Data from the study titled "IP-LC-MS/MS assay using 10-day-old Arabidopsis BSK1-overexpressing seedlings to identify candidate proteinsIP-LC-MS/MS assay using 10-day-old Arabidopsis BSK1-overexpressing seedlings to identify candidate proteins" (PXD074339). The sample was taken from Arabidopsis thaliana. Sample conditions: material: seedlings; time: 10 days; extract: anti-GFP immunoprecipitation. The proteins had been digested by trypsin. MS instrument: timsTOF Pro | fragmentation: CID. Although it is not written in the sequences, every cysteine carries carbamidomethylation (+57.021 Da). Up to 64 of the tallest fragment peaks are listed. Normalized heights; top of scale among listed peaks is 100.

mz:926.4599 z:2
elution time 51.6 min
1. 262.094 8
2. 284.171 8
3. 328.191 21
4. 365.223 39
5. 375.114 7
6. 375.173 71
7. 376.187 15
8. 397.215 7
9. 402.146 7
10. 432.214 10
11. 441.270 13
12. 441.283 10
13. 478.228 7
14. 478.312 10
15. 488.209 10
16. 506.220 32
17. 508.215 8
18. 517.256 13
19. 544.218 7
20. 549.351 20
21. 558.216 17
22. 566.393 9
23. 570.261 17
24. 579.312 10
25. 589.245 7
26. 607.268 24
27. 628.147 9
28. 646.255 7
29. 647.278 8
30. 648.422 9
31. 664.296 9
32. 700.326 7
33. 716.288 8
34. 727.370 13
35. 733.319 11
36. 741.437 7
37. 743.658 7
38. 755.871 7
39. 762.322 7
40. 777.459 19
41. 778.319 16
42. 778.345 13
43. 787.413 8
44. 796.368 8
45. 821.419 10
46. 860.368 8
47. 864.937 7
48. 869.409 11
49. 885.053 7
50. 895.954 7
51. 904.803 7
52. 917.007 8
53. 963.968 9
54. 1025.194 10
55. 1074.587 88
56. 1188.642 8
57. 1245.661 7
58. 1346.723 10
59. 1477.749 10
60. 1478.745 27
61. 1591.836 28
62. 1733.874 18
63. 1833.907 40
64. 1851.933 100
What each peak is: 1074.59 y10; 375.17 b3; 365.22 y3; 506.22 b4; 607.27 b5; 549.35 y5; 777.46 y7; 1733.87 y16-NH3; 778.32 b7; 478.31 y4; 1346.72 y13; 488.21 b4-H2O; 1477.75 y14; 648.42 y6; 664.30 b6; 787.41 y15-NH3^2; 1188.64 y11; 589.25 b5-H2O; 1245.66 y12
Sequence: TCLMTGNPAEEVAIFAK
Certainty: 99%
Close rivals: none in contention
Modified residues: only the fixed ones
Precursor error: +7.9 ppm
Explained intensity: 42%
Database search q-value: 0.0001
Measured neutral mass: 1850.905 Da
Order not fixed by the main ion series: T1-L3, P8-E10, F15-K17